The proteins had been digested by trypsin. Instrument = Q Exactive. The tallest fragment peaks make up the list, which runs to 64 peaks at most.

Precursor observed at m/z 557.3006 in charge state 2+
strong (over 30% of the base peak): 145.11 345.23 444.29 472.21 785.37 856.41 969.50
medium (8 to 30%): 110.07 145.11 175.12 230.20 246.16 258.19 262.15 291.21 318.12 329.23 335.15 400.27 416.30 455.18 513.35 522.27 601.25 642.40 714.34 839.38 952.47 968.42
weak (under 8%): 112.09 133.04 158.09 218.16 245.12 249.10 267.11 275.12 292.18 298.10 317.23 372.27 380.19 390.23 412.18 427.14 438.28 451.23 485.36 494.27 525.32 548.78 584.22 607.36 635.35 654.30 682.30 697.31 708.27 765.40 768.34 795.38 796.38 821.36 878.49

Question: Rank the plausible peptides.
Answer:
* [iTRAQ4plex]-IAALEHC[Carbamidomethyl]R (99%)

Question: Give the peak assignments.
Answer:
856.41	y7
145.11	cleaved tag
472.21	y3
785.37	y6
175.12	y1
400.27	b3
714.34	y5
455.18	y3-NH3
642.40	b5
601.25	y4
110.07	imm(H)
839.38	y7-NH3
258.19	b1
513.35	b4
335.15	y2
318.12	y2-NH3
329.23	b2
230.20	a1
298.10	internal-HC[Carbamidomethyl]
158.09	y1-NH3
267.11	internal-EH
372.27	a3
768.34	y6-NH3
584.22	y4-NH3
697.31	y5-NH3
548.78	prec-NH3++
485.36	a4
249.10	internal-EH-H2O
133.04	imm(C(cam))
112.09	imm(R-NH3)
427.14	internal-EHC[Carbamidomethyl]
390.23	b6++
380.19	internal-LEH
451.23	internal-ALEH

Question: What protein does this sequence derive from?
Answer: Sperm acrosome-associated protein 9 (Spaca9, Q7TPM5), residues 26 to 33.

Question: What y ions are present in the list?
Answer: y1, y2, y3, y4, y5, y6 and y7.